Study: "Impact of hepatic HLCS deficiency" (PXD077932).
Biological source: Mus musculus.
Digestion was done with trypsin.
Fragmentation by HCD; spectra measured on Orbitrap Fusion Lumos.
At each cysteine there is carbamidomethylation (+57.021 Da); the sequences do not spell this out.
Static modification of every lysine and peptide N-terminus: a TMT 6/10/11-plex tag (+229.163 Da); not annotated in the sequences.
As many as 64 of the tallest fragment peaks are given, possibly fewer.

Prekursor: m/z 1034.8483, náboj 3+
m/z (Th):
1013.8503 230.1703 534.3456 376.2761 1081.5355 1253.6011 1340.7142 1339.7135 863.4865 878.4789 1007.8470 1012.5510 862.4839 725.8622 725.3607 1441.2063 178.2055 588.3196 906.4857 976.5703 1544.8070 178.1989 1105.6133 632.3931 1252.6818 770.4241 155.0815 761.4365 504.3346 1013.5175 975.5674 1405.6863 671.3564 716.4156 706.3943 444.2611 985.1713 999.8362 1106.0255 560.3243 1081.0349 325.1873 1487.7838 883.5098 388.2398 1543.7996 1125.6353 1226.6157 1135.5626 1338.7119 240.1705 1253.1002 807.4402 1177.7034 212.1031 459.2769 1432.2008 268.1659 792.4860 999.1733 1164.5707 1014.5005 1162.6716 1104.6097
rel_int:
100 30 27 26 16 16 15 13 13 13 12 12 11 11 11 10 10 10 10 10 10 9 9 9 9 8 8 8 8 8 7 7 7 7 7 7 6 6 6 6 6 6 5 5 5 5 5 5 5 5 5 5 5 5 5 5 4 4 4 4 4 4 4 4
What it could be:
1) GTAEM[Oxidation]VLELYVSDREGNDATGDGTK (90%)
Modified residues: oxidation on M5; Bond coverage: 11 of 24; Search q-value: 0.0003; Protein: Asparagine--tRNA ligase, cytoplasmic (Nars1, A0A498WGK2); Species: Mus musculus
Ion assignments: 230.1703 [intact tag] | 325.1873 [y4++] | 376.2761 [y1+] | 388.2398 [b2+] | 459.2769 [b3+] | 534.3456 [y3+] | 560.3243 [a4+] | 588.3196 [b4+] | 671.3564 [b5-CH4SO+] | 706.3943 [y5+] | 725.3607 [y12++] | 725.8622 [y12++ M+1] | 770.4241 [b6-CH4SO+] | 807.4402 [y6+] | 878.4789 [y7+] | 883.5098 [b7-CH4SO+] | 1012.5510 [b8-CH4SO+] | 1013.5175 [p-CH4SO+++] | 1125.6353 [b9-CH4SO+] | 1164.5707 [y10+]